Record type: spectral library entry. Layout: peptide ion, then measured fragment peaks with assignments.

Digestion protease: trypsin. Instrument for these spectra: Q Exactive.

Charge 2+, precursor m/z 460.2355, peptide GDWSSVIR
70.066	121
72.081	233 "immonium V"
74.061	35
84.045	13
84.081	43
86.097	332 "immonium L/I"
88.040	35 "immonium D"
89.060	28
101.071	36
102.056	13
104.053	31
110.071	67
116.071	11
120.081	215
127.050	169
129.102	64
130.065	208
130.086	17
132.081	71
136.075	145
143.118	37
145.060	80 "a(2)"
147.113	35
156.113	12
157.133	12
158.093	16 "y(1)-NH3"
159.091	999 "immonium W"
170.060	137
172.072	16
173.056	85 "b(2)"
175.119	256 "y(1)"
187.087	101
193.097	50
199.181	41
201.123	13
202.082	10
215.102	11
215.139	11
219.149	64
229.097	12
249.159	11
256.129	27
257.092	34
271.176	73 "y(2)-NH3"
274.118	49 "int WS"
284.102	32
288.203	72 "y(2)"
294.181	17
299.099	15
313.130	10
341.126	38 "b(3)-H2O"
343.140	11
345.224	14
351.700	29
356.691	34
365.696	100 "y(6)-NH3 2+"
387.271	77 "y(3)"
415.197	11
474.303	270 "y(4)"
497.284	13
543.323	14 "y(5)-H2O"
561.336	410 "y(5)"
Conf.: high, 99%